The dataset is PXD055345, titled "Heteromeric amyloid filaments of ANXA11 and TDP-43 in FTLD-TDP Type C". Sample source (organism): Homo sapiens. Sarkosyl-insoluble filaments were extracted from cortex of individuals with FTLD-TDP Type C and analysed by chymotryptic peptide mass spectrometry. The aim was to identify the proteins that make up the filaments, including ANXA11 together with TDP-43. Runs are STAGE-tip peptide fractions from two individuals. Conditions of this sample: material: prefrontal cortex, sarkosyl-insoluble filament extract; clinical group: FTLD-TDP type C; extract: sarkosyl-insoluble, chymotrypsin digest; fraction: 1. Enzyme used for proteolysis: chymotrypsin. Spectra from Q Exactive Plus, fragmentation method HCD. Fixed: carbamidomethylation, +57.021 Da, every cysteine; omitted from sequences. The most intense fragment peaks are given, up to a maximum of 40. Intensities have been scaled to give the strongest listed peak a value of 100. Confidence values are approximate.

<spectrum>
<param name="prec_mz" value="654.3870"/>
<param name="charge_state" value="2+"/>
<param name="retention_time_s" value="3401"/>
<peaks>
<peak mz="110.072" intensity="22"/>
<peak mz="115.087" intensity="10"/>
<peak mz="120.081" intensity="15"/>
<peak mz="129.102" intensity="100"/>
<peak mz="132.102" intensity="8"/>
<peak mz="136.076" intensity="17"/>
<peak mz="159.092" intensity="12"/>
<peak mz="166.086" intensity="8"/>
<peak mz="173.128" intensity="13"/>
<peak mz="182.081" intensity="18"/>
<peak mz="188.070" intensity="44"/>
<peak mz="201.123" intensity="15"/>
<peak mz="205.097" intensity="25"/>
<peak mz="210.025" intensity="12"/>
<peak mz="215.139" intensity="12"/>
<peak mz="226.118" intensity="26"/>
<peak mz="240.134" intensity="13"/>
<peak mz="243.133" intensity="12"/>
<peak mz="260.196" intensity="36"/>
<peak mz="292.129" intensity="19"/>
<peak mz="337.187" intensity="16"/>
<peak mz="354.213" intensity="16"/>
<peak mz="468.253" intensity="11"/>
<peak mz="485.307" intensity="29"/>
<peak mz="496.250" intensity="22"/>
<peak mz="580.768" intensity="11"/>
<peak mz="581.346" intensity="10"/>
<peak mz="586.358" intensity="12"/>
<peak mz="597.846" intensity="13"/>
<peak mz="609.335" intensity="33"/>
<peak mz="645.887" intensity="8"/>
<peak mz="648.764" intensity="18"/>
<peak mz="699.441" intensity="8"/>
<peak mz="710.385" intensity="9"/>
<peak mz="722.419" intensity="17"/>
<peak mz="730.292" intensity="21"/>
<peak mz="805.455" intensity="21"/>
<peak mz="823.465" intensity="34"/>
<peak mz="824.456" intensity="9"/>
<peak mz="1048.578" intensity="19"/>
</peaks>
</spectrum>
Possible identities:
1) IGSTHILTPQKL 0.99
Monoisotopic mass: 1306.7609 Da
Precursor mass error: -1.1 ppm
Matched intensity: 41%
Bonds covered: 7 of 11
Taxon: Homo sapiens
Neutral mass: 1306.759 Da
Order not fixed by the main ion series: G2-H5, P9-Q10
Ions assigned:
260.196 → y2
823.465 → b8
609.335 → b6
485.307 → y4
110.072 → imm. H
496.250 → b5
805.455 → b8-H2O
1048.578 → b10
722.419 → b7
354.213 → int. PQK
597.846 → y11²⁺
240.134 → b3-H2O
586.358 → y5
468.253 → a5
132.102 → y1
699.441 → y6